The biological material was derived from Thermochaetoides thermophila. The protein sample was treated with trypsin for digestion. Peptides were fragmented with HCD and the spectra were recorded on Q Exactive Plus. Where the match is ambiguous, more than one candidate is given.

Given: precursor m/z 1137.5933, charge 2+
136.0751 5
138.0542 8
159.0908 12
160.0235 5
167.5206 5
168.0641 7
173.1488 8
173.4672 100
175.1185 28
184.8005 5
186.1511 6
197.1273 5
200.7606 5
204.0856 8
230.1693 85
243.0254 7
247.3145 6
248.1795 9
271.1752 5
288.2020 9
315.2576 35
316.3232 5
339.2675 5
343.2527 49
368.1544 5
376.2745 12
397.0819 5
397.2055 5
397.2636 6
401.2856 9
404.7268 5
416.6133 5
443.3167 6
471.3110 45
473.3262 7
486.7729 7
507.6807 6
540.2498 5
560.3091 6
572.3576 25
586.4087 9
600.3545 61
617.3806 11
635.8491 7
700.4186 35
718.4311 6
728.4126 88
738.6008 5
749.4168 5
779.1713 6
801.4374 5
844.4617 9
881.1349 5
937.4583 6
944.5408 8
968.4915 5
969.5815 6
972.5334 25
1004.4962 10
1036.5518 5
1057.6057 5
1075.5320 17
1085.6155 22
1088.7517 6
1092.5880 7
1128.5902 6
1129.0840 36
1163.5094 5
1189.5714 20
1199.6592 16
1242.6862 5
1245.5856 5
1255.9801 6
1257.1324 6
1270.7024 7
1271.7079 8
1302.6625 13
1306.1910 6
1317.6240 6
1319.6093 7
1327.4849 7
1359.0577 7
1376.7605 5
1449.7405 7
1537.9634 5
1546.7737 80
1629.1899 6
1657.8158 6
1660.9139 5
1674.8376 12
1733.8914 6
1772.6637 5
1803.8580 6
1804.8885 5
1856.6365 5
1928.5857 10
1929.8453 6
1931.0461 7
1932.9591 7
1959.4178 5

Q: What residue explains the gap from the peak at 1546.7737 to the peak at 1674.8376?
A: For a gap of 128.0639, the match is glutamine (Q), with residue mass 128.0586.

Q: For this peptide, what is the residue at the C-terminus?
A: The residue is arginine (R).

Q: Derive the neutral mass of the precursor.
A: Neutral mass = 2 × (m/z − 1.00728) = 2273.172 Da.

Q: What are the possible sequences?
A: {"[TMT6plex]-LQEQPFLNAC[Carbamidomethyl]WQEILR": "99%"}

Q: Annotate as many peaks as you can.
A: [(159.0908, "immonium W"), (175.1185, "y1"), (230.1693, "tag ion"), (271.1752, "y2-NH3"), (288.2020, "y2"), (315.2576, "a1"), (343.2527, "b1"), (401.2856, "y3"), (443.3167, "a2"), (471.3110, "b2"), (572.3576, "a3"), (600.3545, "b3"), (700.4186, "a4"), (728.4126, "b4"), (844.4617, "y6"), (944.5408, "a6"), (972.5334, "b6"), (1004.4962, "y7"), (1075.5320, "y8"), (1085.6155, "b7"), (1128.5902, "p-H2O++"), (1129.0840, "p-NH3++"), (1189.5714, "y9"), (1199.6592, "b8"), (1270.7024, "b9"), (1271.7079, "b9 iso1"), (1302.6625, "y10"), (1546.7737, "y12"), (1657.8158, "y13-NH3"), (1674.8376, "y13")]

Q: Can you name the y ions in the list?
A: y1, y2, y3, y6, y7, y8, y9, y10, y12 and y13.

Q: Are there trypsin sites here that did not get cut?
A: Missed cleavages: none.

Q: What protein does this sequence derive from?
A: Monooxygenase-like protein (CTHT_0026860, G0S6U0, Chaetomium thermophilum), residues 323 to 338.